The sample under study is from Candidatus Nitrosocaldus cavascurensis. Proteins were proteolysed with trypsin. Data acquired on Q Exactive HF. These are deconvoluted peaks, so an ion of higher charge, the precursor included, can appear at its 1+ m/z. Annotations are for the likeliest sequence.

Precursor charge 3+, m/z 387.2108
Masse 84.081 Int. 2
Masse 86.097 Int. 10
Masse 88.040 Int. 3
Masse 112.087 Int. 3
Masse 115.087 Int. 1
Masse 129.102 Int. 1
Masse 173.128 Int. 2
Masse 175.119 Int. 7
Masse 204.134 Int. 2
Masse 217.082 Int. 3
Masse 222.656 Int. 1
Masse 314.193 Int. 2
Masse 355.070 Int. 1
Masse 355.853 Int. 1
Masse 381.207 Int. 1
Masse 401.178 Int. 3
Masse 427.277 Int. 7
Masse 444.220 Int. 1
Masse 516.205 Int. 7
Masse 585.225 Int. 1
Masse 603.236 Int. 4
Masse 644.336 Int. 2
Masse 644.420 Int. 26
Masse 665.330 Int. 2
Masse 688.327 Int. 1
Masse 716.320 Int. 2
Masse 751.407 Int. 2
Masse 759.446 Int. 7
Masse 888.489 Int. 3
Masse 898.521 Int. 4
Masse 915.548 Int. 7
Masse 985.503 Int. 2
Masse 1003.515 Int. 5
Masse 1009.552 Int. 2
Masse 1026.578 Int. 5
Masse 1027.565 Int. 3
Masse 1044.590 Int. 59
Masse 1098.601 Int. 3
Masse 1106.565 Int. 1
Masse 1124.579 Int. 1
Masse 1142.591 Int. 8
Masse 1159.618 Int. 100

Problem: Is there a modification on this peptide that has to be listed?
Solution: No, none to report.

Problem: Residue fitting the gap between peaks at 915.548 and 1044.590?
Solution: The gap equals 129.042 and corresponds to glutamate (E), which has a residue mass of 129.043.

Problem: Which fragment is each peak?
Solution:
parent	1159.618
y8	1044.590
y5	644.420
immonium L/I	86.097
y7	915.548
y3-NH3	427.277
y1	175.119
y6	759.446
b4	516.205
y8-H2O	1026.578
y7-NH3	898.521
b5	603.236
y8-NH3	1027.565
a1	88.040
b3	401.178
immonium R-NH3	112.087
a2	217.082
y2-NH3	314.193
b8	985.503
b6	716.320
a6	688.327
parent-H2O(3+)	381.207
b5-H2O	585.225
y3(2+)	222.656

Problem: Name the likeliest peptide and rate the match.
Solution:
  DERDSLLRR [99%]

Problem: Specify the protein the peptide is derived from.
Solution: Peptide/opine/nickel ABC uptake transporter, substrate-binding protein (NCAV_0776, A0A2K5AQR5), residues 322 to 330.

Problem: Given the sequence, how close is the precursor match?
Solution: Theoretical m/z 387.2108; mass error 0.0 ppm.

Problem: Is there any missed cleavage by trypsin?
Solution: The number of missed sites is 2: after R3 and R8.